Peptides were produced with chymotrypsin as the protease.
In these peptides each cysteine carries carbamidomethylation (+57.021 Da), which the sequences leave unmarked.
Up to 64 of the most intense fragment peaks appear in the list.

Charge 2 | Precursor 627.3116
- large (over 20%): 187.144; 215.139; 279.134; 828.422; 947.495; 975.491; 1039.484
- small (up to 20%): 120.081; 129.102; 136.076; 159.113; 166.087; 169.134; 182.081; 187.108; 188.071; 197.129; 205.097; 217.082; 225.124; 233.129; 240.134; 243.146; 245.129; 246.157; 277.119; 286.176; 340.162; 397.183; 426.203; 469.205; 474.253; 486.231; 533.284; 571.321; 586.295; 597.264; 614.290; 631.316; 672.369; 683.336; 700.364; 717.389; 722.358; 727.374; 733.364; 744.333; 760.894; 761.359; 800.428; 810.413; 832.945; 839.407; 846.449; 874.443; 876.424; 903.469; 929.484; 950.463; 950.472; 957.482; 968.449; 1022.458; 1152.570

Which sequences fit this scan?
TLAEREQFPY
Reliability: secure, 99%

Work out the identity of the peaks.
120.081 (imm. F); 136.076 (imm. Y); 182.081 (y1); 187.144 (a2); 197.129 (b2-H2O); 215.139 (b2); 245.129 (FP internal); 279.134 (y2); 286.176 (b3); 426.203 (y3); 486.231 (AERE internal); 571.321 (b5); 672.369 (a6); 683.336 (b6-NH3); 700.364 (b6); 800.428 (a7); 810.413 (b7-H2O); 828.422 (b7); 839.407 (y6); 947.495 (a8); 957.482 (b8-H2O); 968.449 (y7); 975.491 (b8); 1022.458 (y8-NH3); 1039.484 (y8); 1152.570 (y9)

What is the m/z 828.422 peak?
The signal at m/z 828.422 is annotated b7: the first 7 residues (TLAEREQ), charge 1+.

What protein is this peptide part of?
NADH dehydrogenase [ubiquinone] 1 beta subcomplex subunit 9 (C16A3.5, Q18036), residues 111 to 120.

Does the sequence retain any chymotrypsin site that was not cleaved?
1, on the C-terminal side of L2.

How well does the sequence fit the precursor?
By calculation the m/z is 627.3117, which means an error of -0.1 ppm.